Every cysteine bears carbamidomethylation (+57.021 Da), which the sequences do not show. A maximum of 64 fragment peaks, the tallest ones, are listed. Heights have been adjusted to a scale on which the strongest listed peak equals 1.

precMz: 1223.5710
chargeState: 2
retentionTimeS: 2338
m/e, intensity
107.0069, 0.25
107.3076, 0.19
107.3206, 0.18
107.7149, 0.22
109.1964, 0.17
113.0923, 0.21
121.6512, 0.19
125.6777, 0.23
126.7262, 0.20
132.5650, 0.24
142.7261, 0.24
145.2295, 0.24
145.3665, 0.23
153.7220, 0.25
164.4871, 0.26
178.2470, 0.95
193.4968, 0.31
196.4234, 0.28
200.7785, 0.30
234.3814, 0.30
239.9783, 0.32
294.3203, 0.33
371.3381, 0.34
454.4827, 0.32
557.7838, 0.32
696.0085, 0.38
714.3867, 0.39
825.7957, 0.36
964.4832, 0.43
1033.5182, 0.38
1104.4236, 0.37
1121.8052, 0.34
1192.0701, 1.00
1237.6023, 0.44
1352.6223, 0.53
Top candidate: FVGIGTM[Oxidation]DEKDCISYGVTGPAGR, probability 0.60
Measured neutral mass: 2445.127 Da
Peak annotations: {"y8": 714.3867, "y10": 964.4832, "y12": 1237.6023, "y13": 1352.6223}

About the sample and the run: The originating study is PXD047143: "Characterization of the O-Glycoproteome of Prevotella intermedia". Species: Prevotella intermedia ATCC 25611 = DSM 20706. The sample: strain: ATCC 25611. Proteolytic enzyme: trypsin. Spectra were acquired on Orbitrap Fusion Lumos.